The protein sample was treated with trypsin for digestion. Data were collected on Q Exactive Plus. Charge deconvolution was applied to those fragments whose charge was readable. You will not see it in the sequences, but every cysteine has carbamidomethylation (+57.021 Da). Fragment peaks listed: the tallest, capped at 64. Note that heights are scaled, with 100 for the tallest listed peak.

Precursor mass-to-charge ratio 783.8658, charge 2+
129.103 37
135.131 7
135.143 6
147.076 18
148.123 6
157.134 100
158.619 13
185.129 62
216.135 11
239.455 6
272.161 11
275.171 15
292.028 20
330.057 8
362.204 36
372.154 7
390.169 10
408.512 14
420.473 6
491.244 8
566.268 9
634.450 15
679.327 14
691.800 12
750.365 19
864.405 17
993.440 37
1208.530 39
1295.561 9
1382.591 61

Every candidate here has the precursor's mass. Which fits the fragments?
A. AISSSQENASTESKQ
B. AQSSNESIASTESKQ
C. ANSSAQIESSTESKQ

A (AISSSQENASTESKQ).

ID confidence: confident, 99%
Ions assigned: y1 147.076, a2 157.134, b2 185.129, SK internal 216.135, b3 272.161, y2 275.171, y3 362.204, QEN internal 372.154, y4 491.244, y6 679.327, y13^2 691.800, y7 750.365, y8 864.405, y9 993.440, y11 1208.530, y12 1295.561, y13 1382.591